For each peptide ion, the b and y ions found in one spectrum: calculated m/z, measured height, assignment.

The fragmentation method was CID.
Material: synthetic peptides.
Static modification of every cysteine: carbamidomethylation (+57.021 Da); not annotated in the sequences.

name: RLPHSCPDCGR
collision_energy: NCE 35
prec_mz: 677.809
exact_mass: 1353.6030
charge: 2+
mz_values: [270.19, 376.19, 392.17, 482.23, 494.69, 504.30, 507.20, 543.22, 562.24, 590.75, 591.34, 599.76, 604.25, 751.37, 764.28, 851.31, 963.45, 988.37, 1085.43, 1123.48, 1180.50, 1198.51]
intensity_values: [38, 13, 881, 33, 5, 78, 19, 33, 26, 10, 29, 118, 39, 69, 27, 68, 999, 17, 92, 16, 70, 81]
annotation: ["b2", "b6++", "y3", "b8++", "y8++", "b4", "y4", "y9++", "b9++", "b10++", "b5", "y10++", "y5", "b6", "y6", "y7", "b8", "y8", "y9", "b9", "b10", "y10"]

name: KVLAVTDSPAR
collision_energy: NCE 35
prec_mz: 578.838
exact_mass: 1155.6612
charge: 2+
mz_values: [175.12, 228.17, 246.16, 256.18, 273.14, 341.25, 343.21, 364.22, 373.20, 407.74, 412.29, 430.24, 456.26, 465.26, 511.36, 514.79, 545.27, 612.41, 646.32, 727.43, 745.38, 814.47, 816.42, 911.52, 929.51, 982.56, 1028.57]
intensity_values: [14, 75, 5, 2, 1, 80, 60, 2, 7, 1, 159, 802, 10, 7, 349, 132, 176, 77, 750, 543, 569, 44, 552, 20, 999, 45, 432]
annotation: ["y1", "b2", "y2", "b5++", "y5++", "b3", "y3", "b7++", "y7++", "b8++", "b4", "y4", "b9++", "y9++", "b5", "y10++", "y5", "b6", "y6", "b7", "y7", "b8", "y8", "b9", "y9", "b10", "y10"]

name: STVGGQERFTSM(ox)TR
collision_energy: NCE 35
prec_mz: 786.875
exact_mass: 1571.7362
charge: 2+
mz_values: [276.17, 288.16, 345.18, 402.20, 408.20, 423.20, 457.73, 510.23, 522.25, 530.26, 532.26, 586.28, 611.28, 614.79, 643.30, 649.30, 659.30, 692.84, 699.82, 743.36, 758.35, 815.40, 914.45, 962.47, 1043.49, 1063.52, 1150.55, 1285.60, 1297.58, 1398.63]
intensity_values: [315, 99, 65, 105, 54, 252, 825, 342, 178, 170, 41, 195, 663, 281, 269, 411, 665, 343, 104, 955, 999, 432, 453, 569, 38, 418, 304, 31, 278, 591]
annotation: ["y2", "b3", "b4", "b5", "b8++", "y3", "y7++", "y4", "y8++", "b6", "b10++", "y9++", "y5", "y10++", "y11++", "b12++", "b7", "y12++", "b13++", "y13++", "y6", "b8", "y7", "b9", "y8", "b10", "b11", "y11", "b12", "b13"]

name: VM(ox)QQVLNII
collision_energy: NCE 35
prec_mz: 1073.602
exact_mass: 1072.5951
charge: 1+
mz_values: [359.23, 375.17, 472.31, 503.23, 571.38, 602.30, 699.44, 715.38, 827.50, 829.42, 942.51, 974.53]
intensity_values: [2, 10, 1, 116, 29, 201, 32, 328, 67, 387, 999, 12]
annotation: ["y3", "b3", "y4", "b4", "y5", "b5", "y6", "b6", "y7", "b7", "b8", "y8"]

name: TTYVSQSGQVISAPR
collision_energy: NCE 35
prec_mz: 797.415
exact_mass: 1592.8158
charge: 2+
mz_values: [272.17, 343.21, 366.17, 414.24, 430.24, 465.23, 521.79, 543.32, 552.27, 565.30, 642.39, 680.33, 696.37, 746.89, 767.36, 770.45, 824.38, 827.47, 914.51, 952.44, 1042.56, 1051.51, 1129.60, 1164.59, 1228.66, 1251.62, 1322.66, 1391.73, 1419.71]
intensity_values: [241, 202, 132, 5, 999, 149, 26, 584, 87, 93, 315, 121, 500, 18, 450, 195, 34, 629, 546, 170, 282, 379, 896, 793, 157, 227, 287, 22, 25]
annotation: ["y2", "y3", "b3", "y8++", "y4", "b4", "y10++", "y5", "b5", "y11++", "y6", "b6", "y13++", "y14++", "b7", "y7", "b8", "y8", "y9", "b9", "y10", "b10", "y11", "b11", "y12", "b12", "b13", "y13", "b14"]

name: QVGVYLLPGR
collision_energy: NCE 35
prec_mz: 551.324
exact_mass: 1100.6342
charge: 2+
mz_values: [175.12, 228.13, 232.14, 278.18, 285.16, 329.19, 359.72, 384.22, 409.25, 437.76, 442.28, 487.30, 547.29, 555.36, 660.37, 718.42, 773.46, 817.49, 870.51, 874.51, 927.53, 973.58]
intensity_values: [26, 97, 9, 6, 41, 849, 27, 150, 9, 11, 579, 26, 4, 298, 118, 999, 206, 38, 7, 460, 14, 56]
annotation: ["y1", "b2", "y2", "y5++", "b3", "y3", "y6++", "b4", "y7++", "y8++", "y4", "y9++", "b5", "y5", "b6", "y6", "b7", "y7", "b8", "y8", "b9", "y9"]

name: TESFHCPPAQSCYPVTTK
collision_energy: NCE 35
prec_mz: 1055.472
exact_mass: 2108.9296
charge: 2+
mz_values: [349.21, 448.28, 465.20, 514.22, 542.26, 545.33, 577.78, 578.25, 602.26, 621.76, 626.31, 674.83, 708.39, 754.85, 762.29, 783.31, 823.38, 831.84, 859.34, 868.42, 881.37, 896.91, 931.90, 940.43, 955.46, 956.39, 982.42, 1004.95, 1027.43, 1083.51, 1154.55, 1155.49, 1242.52, 1251.60, 1348.66, 1402.55, 1508.69, 1565.61, 1645.75, 1662.67, 1761.74, 1792.81, 1862.78, 1879.85]
intensity_values: [26, 5, 2, 16, 6, 111, 4, 1, 83, 13, 15, 22, 31, 24, 449, 6, 42, 14, 22, 25, 12, 29, 36, 197, 82, 30, 27, 6, 49, 28, 24, 55, 11, 68, 999, 20, 182, 127, 16, 3, 57, 1, 8, 2]
annotation: ["y3", "y4", "b4", "b9++", "y9++", "y5", "y10++", "b10++", "b5", "b11++", "y11++", "y12++", "y6", "y13++", "b6", "b13++", "y14++", "b14++", "b7", "y7", "b15++", "y15++", "b16++", "y16++", "y8", "b8", "b17++", "y17++", "b9", "y9", "y10", "b10", "b11", "y11", "y12", "b12", "y13", "b13", "y14", "b14", "b15", "y15", "b16", "y16"]

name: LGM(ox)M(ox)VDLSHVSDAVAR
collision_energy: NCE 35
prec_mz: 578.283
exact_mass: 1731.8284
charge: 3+
mz_values: [171.11, 173.12, 175.12, 246.16, 266.15, 318.15, 345.22, 359.20, 416.26, 427.73, 465.18, 471.24, 508.73, 527.79, 531.29, 558.26, 564.25, 585.30, 601.78, 618.32, 634.83, 659.29, 679.28, 708.35, 717.39, 744.35, 779.87, 781.87, 792.36, 810.38, 854.45, 879.40, 941.48, 1016.45, 1054.56, 1115.52, 1169.59, 1268.66, 1388.62]
intensity_values: [11, 4, 18, 32, 4, 96, 37, 25, 249, 348, 140, 273, 324, 596, 153, 505, 131, 288, 231, 856, 563, 229, 310, 977, 472, 42, 54, 411, 74, 999, 91, 51, 43, 20, 17, 1, 16, 2, 3]
annotation: ["b2", "y3++", "y1", "y2", "y5++", "b3", "y3", "y7++", "y4", "y8++", "b4", "y9++", "b9++", "y10++", "y5", "b10++", "b5", "y11++", "b11++", "y6", "y12++", "b12++", "b6", "y13++", "y7", "b14++", "b15++", "y14++", "b7", "y15++", "y8", "b8", "y9", "b9", "y10", "b10", "y11", "y12", "b13"]

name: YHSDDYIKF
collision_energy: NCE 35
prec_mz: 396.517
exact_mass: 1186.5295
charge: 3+
mz_values: [151.07, 166.09, 194.58, 204.14, 252.10, 285.67, 294.18, 301.13, 309.61, 343.18, 388.16, 391.14, 407.27, 444.21, 447.69, 503.19, 511.73, 512.74, 570.33, 618.22, 685.36, 781.28, 894.36]
intensity_values: [2, 999, 2, 85, 51, 323, 576, 119, 429, 70, 661, 24, 956, 23, 137, 277, 307, 210, 205, 417, 9, 102, 21]
annotation: ["b2++", "y1", "b3++", "y3++", "b4++", "y4++", "y2", "b2", "b5++", "y5++", "b3", "b6++", "y3", "y7++", "b7++", "b4", "b8++", "y8++", "y4", "b5", "y5", "b6", "b7"]

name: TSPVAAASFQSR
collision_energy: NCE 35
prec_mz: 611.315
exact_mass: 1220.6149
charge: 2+
mz_values: [175.12, 189.09, 262.15, 286.14, 348.18, 385.21, 390.21, 419.21, 456.25, 517.27, 527.28, 537.28, 560.79, 598.32, 624.31, 685.35, 695.35, 766.38, 832.42, 837.42, 936.49, 960.48, 1033.54, 1047.51]
intensity_values: [2, 3, 25, 4, 1, 24, 37, 1, 41, 999, 65, 69, 11, 64, 157, 37, 138, 121, 20, 95, 5, 37, 34, 14]
annotation: ["y1", "b2", "y2", "b3", "y6++", "b4", "y3", "y8++", "b5", "y10++", "b6", "y4", "y11++", "b7", "y5", "b8", "y6", "y7", "b9", "y8", "y9", "b10", "y10", "b11"]

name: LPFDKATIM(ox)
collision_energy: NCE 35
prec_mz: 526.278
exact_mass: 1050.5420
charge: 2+
mz_values: [166.05, 211.14, 279.14, 290.16, 301.17, 358.21, 380.18, 387.21, 421.21, 443.76, 451.22, 469.74, 473.24, 579.32, 601.33, 672.37, 694.34, 773.42, 841.41, 886.50, 938.47]
intensity_values: [50, 46, 32, 1, 1, 16, 11, 4, 59, 13, 11, 999, 18, 31, 11, 14, 87, 46, 210, 87, 37]
annotation: ["y1", "b2", "y2", "y5++", "b5++", "b3", "y3", "b7++", "y7++", "b8++", "y4", "y8++", "b4", "y5", "b5", "b6", "y6", "b7", "y7", "b8", "y8"]

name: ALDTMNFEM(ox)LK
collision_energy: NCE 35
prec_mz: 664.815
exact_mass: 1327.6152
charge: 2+
mz_values: [260.20, 300.16, 342.18, 399.20, 401.20, 407.23, 515.24, 532.24, 536.27, 572.75, 629.30, 646.29, 683.34, 793.35, 797.39, 922.40, 928.43, 1029.47, 1069.43, 1144.50, 1182.52]
intensity_values: [67, 100, 17, 39, 182, 130, 94, 250, 301, 299, 655, 999, 242, 100, 715, 88, 248, 219, 67, 356, 130]
annotation: ["y2", "b3", "y5++", "y6++", "b4", "y3", "y8++", "b5", "y4", "y9++", "y10++", "b6", "y5", "b7", "y6", "b8", "y7", "y8", "b9", "y9", "b10"]

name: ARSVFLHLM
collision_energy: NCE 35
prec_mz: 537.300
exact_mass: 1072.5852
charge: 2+
mz_values: [228.15, 257.15, 263.14, 281.16, 315.18, 330.68, 337.70, 400.20, 406.23, 414.25, 423.73, 462.77, 501.78, 513.29, 561.31, 660.35, 674.40, 759.42, 811.46, 846.45, 924.54]
intensity_values: [6, 2, 45, 4, 3, 1, 4, 59, 999, 14, 4, 639, 3, 18, 32, 11, 259, 2, 158, 10, 6]
annotation: ["b2", "y4++", "y2", "b5++", "b3", "y5++", "b6++", "y3", "b7++", "b4", "y7++", "b8++", "y8++", "y4", "b5", "y5", "b6", "y6", "b7", "y7", "b8"]

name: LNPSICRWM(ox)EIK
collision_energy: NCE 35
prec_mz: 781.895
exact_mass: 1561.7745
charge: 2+
mz_values: [260.20, 325.19, 389.24, 412.22, 519.75, 525.30, 536.27, 576.29, 587.78, 619.80, 652.30, 668.33, 685.33, 708.84, 722.35, 725.35, 841.43, 878.46, 1027.51, 1038.49, 1151.57, 1174.55, 1238.60, 1303.59, 1335.65, 1416.68]
intensity_values: [88, 9, 20, 19, 9, 5, 47, 35, 27, 31, 113, 999, 30, 158, 56, 212, 60, 32, 68, 106, 39, 50, 38, 187, 102, 120]
annotation: ["y2", "b3", "y3", "b4", "y7++", "b5", "y4", "y8++", "b9++", "y9++", "b10++", "y10++", "b6", "b11++", "y5", "y11++", "b7", "y6", "b8", "y7", "y8", "b9", "y9", "b10", "y10", "b11"]